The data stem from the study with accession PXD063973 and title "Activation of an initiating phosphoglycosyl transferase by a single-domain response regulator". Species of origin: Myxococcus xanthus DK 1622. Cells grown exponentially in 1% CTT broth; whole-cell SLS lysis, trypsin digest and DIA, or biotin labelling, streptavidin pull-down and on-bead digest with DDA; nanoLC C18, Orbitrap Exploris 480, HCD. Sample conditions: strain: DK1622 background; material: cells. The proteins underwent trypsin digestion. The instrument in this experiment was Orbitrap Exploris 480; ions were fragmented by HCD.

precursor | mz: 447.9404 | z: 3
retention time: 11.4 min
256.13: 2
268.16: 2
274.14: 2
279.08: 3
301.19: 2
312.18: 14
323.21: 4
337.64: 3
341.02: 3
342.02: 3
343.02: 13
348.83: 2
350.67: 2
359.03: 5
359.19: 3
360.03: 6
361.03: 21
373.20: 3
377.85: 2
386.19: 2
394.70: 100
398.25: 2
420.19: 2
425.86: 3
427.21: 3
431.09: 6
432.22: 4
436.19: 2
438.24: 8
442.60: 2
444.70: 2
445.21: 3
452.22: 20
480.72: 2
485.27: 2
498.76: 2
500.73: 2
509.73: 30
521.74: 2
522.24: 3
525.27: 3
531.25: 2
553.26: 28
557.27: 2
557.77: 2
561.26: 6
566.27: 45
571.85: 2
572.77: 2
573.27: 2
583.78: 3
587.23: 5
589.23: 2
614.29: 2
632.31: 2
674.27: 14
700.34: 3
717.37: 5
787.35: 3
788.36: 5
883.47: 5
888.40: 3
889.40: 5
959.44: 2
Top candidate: KALALKPTATEAK - 60% or something else - 40%
Precursor neutral mass: 1340.799 Da
Interpreted peaks:
256.13: 2 "n/a"
268.16: 2 "n/a"
274.14: 2 "n/a"
279.08: 3 "n/a"
301.19: 2 "n/a"
312.18: 14 "n/a"
323.21: 4 "n/a"
337.64: 3 "n/a"
341.02: 3 "n/a"
342.02: 3 "n/a"
343.02: 13 "n/a"
348.83: 2 "n/a"
350.67: 2 "n/a"
359.03: 5 "n/a"
359.19: 3 "y7 2+"
360.03: 6 "n/a"
361.03: 21 "n/a"
373.20: 3 "n/a"
377.85: 2 "n/a"
386.19: 2 "n/a"
394.70: 100 "n/a"
398.25: 2 "n/a"
420.19: 2 "n/a"
425.86: 3 "n/a"
427.21: 3 "n/a"
431.09: 6 "n/a"
432.22: 4 "n/a"
436.19: 2 "n/a"
438.24: 8 "n/a"
442.60: 2 "n/a"
444.70: 2 "n/a"
445.21: 3 "n/a"
452.22: 20 "n/a"
480.72: 2 "n/a"
485.27: 2 "n/a"
498.76: 2 "n/a"
500.73: 2 "n/a"
509.73: 30 "n/a"
521.74: 2 "n/a"
522.24: 3 "n/a"
525.27: 3 "n/a"
531.25: 2 "n/a"
553.26: 28 "n/a"
557.27: 2 "n/a"
557.77: 2 "n/a"
561.26: 6 "n/a"
566.27: 45 "n/a"
571.85: 2 "y11 2+"
572.77: 2 "n/a"
573.27: 2 "n/a"
583.78: 3 "n/a"
587.23: 5 "n/a"
589.23: 2 "n/a"
614.29: 2 "n/a"
632.31: 2 "n/a"
674.27: 14 "n/a"
700.34: 3 "y7-NH3"
717.37: 5 "y7"
787.35: 3 "n/a"
788.36: 5 "n/a"
883.47: 5 "n/a"
888.40: 3 "n/a"
889.40: 5 "n/a"
959.44: 2 "n/a"
Likely also present: MM(+15.99)TATLSC(+57.02)DHR/3 at m/z 446.86, with b2 279.08, y2 312.18, y3 427.21, y4 587.23, y5 674.27, y6 787.35, y7 888.40, y8 959.44